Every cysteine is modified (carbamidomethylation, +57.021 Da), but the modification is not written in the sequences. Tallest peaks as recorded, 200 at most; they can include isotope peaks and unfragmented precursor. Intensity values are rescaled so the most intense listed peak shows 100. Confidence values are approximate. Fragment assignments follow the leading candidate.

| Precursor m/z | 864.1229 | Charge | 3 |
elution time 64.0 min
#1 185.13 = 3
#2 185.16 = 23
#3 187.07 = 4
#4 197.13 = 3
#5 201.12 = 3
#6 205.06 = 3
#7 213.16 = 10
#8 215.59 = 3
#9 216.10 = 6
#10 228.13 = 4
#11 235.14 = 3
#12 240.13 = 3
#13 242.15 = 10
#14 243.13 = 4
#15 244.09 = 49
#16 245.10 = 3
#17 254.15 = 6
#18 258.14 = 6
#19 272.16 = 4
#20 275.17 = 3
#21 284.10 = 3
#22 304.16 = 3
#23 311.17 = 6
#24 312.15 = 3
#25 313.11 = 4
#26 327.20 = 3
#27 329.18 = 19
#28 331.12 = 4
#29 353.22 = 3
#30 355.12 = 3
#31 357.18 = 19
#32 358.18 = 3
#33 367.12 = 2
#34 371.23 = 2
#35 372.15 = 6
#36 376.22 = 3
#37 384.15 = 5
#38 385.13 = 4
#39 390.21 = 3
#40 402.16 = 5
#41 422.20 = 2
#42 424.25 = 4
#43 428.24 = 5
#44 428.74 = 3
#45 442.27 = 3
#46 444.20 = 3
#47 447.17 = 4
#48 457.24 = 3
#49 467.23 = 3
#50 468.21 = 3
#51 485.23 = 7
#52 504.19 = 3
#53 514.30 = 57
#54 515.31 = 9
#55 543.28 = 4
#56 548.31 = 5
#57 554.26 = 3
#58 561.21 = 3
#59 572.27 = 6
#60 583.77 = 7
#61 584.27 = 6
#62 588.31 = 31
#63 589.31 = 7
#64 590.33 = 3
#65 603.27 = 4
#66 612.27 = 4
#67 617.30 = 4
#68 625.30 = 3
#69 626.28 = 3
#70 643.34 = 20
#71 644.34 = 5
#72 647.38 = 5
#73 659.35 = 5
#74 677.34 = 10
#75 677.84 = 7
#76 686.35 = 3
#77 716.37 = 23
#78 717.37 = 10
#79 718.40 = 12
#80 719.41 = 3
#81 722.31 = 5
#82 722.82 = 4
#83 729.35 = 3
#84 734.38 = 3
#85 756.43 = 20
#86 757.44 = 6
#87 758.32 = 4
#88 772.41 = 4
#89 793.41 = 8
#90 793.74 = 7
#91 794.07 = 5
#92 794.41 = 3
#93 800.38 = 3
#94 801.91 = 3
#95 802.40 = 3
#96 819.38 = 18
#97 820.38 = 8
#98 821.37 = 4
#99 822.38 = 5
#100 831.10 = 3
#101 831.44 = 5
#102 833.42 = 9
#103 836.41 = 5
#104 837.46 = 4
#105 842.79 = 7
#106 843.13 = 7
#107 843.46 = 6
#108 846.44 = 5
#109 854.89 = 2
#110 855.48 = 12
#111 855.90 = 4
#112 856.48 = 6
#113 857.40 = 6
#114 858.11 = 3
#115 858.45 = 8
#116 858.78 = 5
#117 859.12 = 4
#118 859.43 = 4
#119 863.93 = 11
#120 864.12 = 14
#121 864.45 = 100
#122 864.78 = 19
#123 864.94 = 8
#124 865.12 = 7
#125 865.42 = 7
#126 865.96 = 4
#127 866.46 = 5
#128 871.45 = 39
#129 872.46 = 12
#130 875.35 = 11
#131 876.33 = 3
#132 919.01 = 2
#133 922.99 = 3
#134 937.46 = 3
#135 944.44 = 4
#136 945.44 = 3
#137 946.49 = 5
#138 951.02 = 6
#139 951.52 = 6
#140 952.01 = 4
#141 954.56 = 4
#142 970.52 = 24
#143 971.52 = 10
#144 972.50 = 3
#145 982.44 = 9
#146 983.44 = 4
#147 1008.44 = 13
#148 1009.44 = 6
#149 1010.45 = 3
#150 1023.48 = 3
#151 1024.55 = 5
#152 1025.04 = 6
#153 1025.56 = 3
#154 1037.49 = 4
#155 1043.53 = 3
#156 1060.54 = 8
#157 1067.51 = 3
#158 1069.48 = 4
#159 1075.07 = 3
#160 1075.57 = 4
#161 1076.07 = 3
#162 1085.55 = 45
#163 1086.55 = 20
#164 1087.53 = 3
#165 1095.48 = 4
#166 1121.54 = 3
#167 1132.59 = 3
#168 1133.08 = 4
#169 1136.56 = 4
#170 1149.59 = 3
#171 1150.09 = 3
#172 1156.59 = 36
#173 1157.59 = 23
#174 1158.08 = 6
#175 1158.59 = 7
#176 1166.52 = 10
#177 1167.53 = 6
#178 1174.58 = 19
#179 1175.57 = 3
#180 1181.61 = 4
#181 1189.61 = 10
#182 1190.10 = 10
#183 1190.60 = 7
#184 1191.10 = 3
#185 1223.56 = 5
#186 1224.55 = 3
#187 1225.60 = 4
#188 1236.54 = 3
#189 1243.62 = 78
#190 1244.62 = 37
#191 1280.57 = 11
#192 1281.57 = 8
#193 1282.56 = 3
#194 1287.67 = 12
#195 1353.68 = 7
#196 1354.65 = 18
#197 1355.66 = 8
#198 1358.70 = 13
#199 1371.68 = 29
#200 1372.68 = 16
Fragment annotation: 185.16: a2 | 213.16: b2 | 254.15: internal AVT-H2O | 258.14: y2-NH3 | 272.16: internal AVT | 275.17: y2 | 313.11: internal NDT-H2O | 327.20: b3 | 331.12: internal NDT | 353.22: internal LKE-H2O | 371.23: internal LKE | 376.22: y3 | 428.24: y8²⁺ | 428.74: y8²⁺ 13C | 543.28: b5 | 548.31: y5 | 643.34: y12-H2O²⁺ | 647.38: y6 | 718.40: y7 | 719.41: y7 13C | 729.35: b7-H2O | 793.41: y15-NH3²⁺ | 801.91: y15²⁺ | 837.46: y8-H2O | 855.48: y8 | 856.48: y8 13C | 858.11: precursor-H2O³⁺ | 858.45: precursor-NH3³⁺ | 858.78: precursor-NH3³⁺ 13C | 859.12: precursor-NH3³⁺ 13C2 | 865.96: y16²⁺ | 866.46: y16²⁺ 13C | 951.02: y18²⁺ | 951.52: y18²⁺ 13C | 972.50: b18²⁺ | 1024.55: y19²⁺ | 1025.04: y19²⁺ 13C | 1075.07: y20²⁺ | 1075.57: y20²⁺ 13C | 1076.07: y20²⁺ 13C2 | 1132.59: y21²⁺ | 1149.59: b22-H2O²⁺ | 1150.09: b22-H2O²⁺ 13C | 1156.59: b11-H2O | 1157.59: b11-H2O 13C | 1158.59: b11-H2O 13C2 | 1189.61: y22²⁺ | 1190.10: y22²⁺ 13C | 1190.60: y22²⁺ 13C2 | 1191.10: y22²⁺ 13C3
Interpretation: VINDTFGLKEGLM[Oxidation]TTVHAVTATQK
Certainty: strong, 90%
Calculated monoisotopic mass: 2589.3472 Da; Precursor error: -0.1 ppm; Share of listed intensity explained: 20%; Backbone bonds with an ion: 13 of 23
Probably co-isolated: GGEIQSADVDLEPLER, 2+, precursor 864.43. Ions: 244.09: b3 | 304.16: y2 | 357.18: b4 | 514.30: y4 | 572.27: b6 | 756.43: y6 | 871.45: y7 | 970.52: y8 | 1085.55: y9 | 1243.62: y11 | 1371.68: y12

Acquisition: The sample was taken from Ectocarpus siliculosus. Digest: trypsin. Measured on Q Exactive HF-X (HCD).